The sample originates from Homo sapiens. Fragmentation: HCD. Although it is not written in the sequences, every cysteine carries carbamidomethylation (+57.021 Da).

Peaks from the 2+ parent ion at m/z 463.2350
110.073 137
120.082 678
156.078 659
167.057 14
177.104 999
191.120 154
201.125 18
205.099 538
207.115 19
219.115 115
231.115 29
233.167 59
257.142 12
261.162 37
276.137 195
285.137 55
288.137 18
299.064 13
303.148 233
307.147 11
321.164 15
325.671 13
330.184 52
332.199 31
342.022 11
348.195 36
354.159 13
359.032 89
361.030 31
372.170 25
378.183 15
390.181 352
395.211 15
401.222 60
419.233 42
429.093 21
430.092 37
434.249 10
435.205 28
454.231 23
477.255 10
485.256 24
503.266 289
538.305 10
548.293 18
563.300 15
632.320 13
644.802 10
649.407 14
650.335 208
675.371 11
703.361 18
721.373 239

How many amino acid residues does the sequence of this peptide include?
Peptide length = 8 residues.

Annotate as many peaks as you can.
- y1 +H, 156.078
- y2 +F, 303.148
- y3 +S, 390.181
- y4 +I, 503.266
- y5 +F, 650.335
- y5++, 325.671
- y6 +A, 721.373
- b2 +GF, 205.099
- b3 +A, 276.137
- y2-H2O, 285.137
- y3-H2O, 372.170
- y4-H2O, 485.256
- y5-H2O, 632.320
- y6-H2O, 703.361
- a2, 177.104
- parent-H2O++, 454.231
- int. FA-CO, 191.120
- int. IS, 201.125
- int. FA, 219.115
- int. FI-CO, 233.167
- int. FI, 261.162
- int. FIS-H2O, 330.184
- int. AFI, 332.199
- int. FIS, 348.195
- int. AFIS, 419.233
- immonium H, 110.073
- immonium F, 120.082

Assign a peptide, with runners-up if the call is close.
GFAFISFH
Match confidence: 99%

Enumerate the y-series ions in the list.
y1, y2, y3, y4, y5 and y6.

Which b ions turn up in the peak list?
b2 and b3.